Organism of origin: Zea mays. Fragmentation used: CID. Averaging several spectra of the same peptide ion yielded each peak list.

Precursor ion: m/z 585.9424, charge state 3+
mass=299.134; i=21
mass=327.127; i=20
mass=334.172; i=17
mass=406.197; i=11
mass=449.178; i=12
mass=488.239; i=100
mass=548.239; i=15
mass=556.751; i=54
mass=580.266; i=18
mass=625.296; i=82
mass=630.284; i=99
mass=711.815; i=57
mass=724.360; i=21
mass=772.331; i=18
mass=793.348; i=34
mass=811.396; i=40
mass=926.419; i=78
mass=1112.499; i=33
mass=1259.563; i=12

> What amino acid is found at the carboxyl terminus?
R, arginine.

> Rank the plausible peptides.
GLYYFWDSVHPSER
Reliability: 0.99
Lower-ranked matches: none in contention

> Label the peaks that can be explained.
299.13: int YY-28
327.13: int YY
334.17: b3
406.20: y7(2+)
449.18: int FWD
488.24: y4
548.24: y9-17(2+)
556.75: y9(2+)
625.30: y5
630.28: y10(2+)
711.82: y11(2+)
724.36: y6
793.35: y12(2+)
811.40: y7
926.42: y8
1112.50: y9
1259.56: y10

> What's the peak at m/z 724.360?
m/z 724.360, ion y6, the last 6 residues (VHPSER), charge 1+.

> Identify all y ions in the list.
y4, y5, y6, y7, y8, y9, y10, y11 and y12.